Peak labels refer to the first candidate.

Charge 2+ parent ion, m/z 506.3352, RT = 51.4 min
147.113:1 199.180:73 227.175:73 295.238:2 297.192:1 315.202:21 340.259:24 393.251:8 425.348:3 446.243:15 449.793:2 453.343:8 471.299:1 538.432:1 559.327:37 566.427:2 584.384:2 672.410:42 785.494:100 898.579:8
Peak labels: y7 785.494; b2 227.175; a2 199.180; y6 672.410; y5 559.327; b3 340.259; y3 315.202; y4 446.243; y7^2 393.251; y8 898.579; b4 453.343; a4 425.348; y8^2 449.793; b5 566.427; y1 147.113; y3-H2O 297.192; internal LILM 471.299; a5 538.432
Best candidate: LLLILMPAK
How sure: 99%
Modifications: none
Chemical formula: C49H90N10O10S
Calculated monoisotopic mass: 1010.6562 Da
Explained intensity: 99%
Neutral mass: 1010.656 Da
Order taken from the database: P7-A8

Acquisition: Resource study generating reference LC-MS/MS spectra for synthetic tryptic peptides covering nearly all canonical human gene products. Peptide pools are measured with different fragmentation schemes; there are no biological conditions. Experimental condition: run type: standard. Frag. method: HCD. Sample: chemically synthesised peptides.